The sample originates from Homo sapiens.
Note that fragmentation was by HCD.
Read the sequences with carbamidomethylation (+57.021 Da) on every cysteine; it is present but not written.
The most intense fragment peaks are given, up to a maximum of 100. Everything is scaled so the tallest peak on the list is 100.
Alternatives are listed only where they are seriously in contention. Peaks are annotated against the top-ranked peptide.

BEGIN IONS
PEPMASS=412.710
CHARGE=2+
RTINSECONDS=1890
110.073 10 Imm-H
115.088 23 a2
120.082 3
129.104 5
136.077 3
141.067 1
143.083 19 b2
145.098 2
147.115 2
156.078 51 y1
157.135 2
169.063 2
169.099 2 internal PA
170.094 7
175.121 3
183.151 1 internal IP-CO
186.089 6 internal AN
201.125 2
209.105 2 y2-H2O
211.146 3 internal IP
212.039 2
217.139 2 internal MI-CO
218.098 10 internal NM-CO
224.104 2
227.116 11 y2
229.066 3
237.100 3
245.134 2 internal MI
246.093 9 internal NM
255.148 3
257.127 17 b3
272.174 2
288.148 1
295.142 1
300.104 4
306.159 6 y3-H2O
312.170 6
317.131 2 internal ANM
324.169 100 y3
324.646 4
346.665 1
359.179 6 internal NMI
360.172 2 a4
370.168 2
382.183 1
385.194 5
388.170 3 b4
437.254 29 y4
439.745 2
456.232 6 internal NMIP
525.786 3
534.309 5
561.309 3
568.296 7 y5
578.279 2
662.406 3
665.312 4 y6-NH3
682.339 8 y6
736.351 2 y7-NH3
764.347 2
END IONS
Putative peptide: AANMIPAH - almost certain, 99%
Modifications: none
Chemical formula: C35H57N11O10S
Theoretical neutral mass: 823.4011 Da
Order not shown by the fragments: none